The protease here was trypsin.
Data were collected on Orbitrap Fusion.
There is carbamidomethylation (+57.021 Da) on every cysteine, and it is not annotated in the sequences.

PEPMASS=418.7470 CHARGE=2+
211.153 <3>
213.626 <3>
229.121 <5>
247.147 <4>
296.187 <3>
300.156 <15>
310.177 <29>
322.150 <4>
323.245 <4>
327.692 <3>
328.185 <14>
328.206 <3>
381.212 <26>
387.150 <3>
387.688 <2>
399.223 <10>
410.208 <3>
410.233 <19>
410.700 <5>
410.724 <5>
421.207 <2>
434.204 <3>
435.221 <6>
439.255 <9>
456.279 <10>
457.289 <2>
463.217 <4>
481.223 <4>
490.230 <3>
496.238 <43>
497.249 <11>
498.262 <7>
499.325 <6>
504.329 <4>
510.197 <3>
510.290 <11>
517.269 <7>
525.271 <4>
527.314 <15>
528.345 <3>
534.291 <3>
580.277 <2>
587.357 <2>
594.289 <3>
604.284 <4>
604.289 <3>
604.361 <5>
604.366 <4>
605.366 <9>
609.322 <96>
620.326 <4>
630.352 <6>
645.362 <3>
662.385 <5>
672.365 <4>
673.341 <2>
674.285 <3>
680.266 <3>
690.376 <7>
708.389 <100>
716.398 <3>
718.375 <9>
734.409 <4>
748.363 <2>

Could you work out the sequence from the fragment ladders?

Given a precursor m/z of 418.7470 and a charge of 2+, the neutral mass equals 835.479 Da.

Reading from the C-terminal end, the y series starts at water plus a proton (19.018):
y2 310.177: +291.159 = a gap consistent with K + Y
y3 381.212: +71.035 = A
y4 496.238: +115.026 = D
y5 609.322: +113.084 = L/I
y6 708.389: +99.067 = V
The last y ion falls 128.10 short of MH+, which corresponds to K

From the N-terminus, the b series, with one proton (1.007) as its origin:
b? 456.279: +455.272 = an unresolved gap
b? 527.314: +71.035 = A
b? 690.376: +163.062 = Y
Mass difference, last b ion to MH+ minus H2O: 128.10 = K

Peptide match KVIDAYK; calc. mass 835.480 Da. The steps do not tell L from I, so the letters chosen there are not shown by the ladders.

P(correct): 99%
Matched peaks: 310.177 -> y2+; 381.212 -> y3+; 496.238 -> y4+; 609.322 -> y5+; 708.389 -> y6+; 456.279 -> b4+; 527.314 -> b5+; 690.376 -> b6+; 323.245 -> b3-H2O+; 439.255 -> b4-NH3+; 510.290 -> b5-NH3+; 672.365 -> b6-H2O+; 499.325 -> a5+; 662.385 -> a6+; 410.233 -> precursor-NH3++; 300.156 -> int. IDA; 328.185 -> int. VID; 399.223 -> int. VIDA; 463.217 -> int. IDAY